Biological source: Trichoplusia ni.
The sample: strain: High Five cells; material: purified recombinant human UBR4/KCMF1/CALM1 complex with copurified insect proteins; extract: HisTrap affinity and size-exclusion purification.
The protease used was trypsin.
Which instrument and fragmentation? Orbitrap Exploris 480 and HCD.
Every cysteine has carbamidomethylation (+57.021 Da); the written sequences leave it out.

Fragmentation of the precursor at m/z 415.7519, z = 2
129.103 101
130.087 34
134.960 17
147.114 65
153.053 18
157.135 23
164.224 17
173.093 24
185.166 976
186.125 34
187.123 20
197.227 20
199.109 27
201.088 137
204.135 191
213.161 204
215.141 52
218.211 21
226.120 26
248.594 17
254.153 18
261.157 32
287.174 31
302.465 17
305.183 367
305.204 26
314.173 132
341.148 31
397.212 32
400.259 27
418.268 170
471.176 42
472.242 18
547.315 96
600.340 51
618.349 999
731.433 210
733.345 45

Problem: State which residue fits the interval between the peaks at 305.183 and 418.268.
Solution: The two peaks differ by 113.085; this matches leucine or isoleucine (L/I), residue mass 113.084.

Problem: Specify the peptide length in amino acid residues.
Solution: Its length is 8 residues.

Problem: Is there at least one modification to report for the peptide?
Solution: Negative.

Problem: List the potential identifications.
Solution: VIAELTGK [almost certain, 99%]

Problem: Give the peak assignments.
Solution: 147.114 is y1 +K, 204.135 is y2 +G, 305.183 is y3 +T, 418.268 is y4 +L, 547.315 is y5 +E, 618.349 is y6 +A, 731.433 is y7 +I, 213.161 is b2 +VI, 129.103 is y1-H2O, 130.087 is y1-NH3, 186.125 is y2-H2O, 287.174 is y3-H2O, 400.259 is y4-H2O, 600.340 is y6-H2O, 185.166 is a2, 173.093 is internal-AE-CO, 201.088 is internal-AE, 215.141 is internal-LT, 314.173 is internal-IAE